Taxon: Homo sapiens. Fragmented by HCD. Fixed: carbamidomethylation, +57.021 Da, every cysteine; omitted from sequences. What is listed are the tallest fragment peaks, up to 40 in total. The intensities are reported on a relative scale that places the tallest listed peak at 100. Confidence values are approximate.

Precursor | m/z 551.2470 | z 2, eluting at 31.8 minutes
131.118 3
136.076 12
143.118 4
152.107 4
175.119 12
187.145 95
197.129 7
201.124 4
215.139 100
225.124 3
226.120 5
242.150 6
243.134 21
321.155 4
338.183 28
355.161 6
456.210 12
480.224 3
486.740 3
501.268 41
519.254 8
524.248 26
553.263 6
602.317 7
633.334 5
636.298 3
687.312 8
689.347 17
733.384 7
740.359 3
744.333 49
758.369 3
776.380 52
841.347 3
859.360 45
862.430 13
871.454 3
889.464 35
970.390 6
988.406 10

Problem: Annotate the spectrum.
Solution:
m/z 175.119: y1
m/z 338.183: y2
m/z 524.248: y4
m/z 687.312: y5
m/z 744.333: y6
m/z 859.360: y7
m/z 988.406: y8
m/z 243.134: b2
m/z 321.155: y2-NH3
m/z 841.347: y7-H2O
m/z 970.390: y8-H2O
m/z 225.124: b2-H2O
m/z 215.139: a2
m/z 136.076: Imm-Y

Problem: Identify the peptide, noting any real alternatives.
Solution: LEDGYGEYR, 99%

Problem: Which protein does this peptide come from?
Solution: Alsin (ALS2, Q96Q42), residues 1080 to 1088.

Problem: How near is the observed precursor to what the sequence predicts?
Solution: Theoretical m/z = 551.2460, thus error = +1.8 ppm.

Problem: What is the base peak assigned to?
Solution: mz=215.139; ion=a2; description=the first 2 residues (LE), charge 1+, minus CO